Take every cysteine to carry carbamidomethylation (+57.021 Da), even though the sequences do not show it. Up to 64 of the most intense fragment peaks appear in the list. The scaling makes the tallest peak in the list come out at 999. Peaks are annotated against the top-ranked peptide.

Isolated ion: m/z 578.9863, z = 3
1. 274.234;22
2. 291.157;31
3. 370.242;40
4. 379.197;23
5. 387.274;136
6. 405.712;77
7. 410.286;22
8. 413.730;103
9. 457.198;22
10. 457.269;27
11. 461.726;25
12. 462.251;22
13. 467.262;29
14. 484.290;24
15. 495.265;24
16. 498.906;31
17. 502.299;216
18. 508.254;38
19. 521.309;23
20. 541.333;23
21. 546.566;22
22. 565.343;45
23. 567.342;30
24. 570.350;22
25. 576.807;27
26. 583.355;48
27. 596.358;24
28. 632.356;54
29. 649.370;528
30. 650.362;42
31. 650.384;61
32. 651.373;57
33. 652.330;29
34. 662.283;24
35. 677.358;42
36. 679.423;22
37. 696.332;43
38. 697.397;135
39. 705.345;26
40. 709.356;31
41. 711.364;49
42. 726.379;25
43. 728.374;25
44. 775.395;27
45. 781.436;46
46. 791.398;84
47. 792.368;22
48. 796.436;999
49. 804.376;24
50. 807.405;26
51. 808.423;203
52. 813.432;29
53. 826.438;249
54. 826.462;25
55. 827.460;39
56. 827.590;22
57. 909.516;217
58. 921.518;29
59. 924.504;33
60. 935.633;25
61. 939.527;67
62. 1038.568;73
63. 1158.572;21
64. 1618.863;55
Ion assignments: 370.242 b3 | 387.274 y3 | 413.730 b7(2+) | 467.262 b4-NH3 | 484.290 b4 | 502.299 y4 | 565.343 b5-H2O | 576.807 y9(2+) | 583.355 b5 | 649.370 y5 | 697.397 b6 | 796.436 y6 | 808.423 b7-H2O | 826.438 b7 | 909.516 y7 | 921.518 b8-H2O | 939.527 b8 | 1038.568 y8
Proposed sequence: QKINVNEIFFDLVR (confidence 90%)
Mods: none | Calculated mass: 1733.9465 Da

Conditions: The sample derives from Adineta vaga. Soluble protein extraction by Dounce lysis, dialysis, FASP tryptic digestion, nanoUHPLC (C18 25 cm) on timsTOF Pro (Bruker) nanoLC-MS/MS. Sample details: material: whole animal soluble protein extract. Digestion was done with trypsin. Instrument used: timsTOF Pro.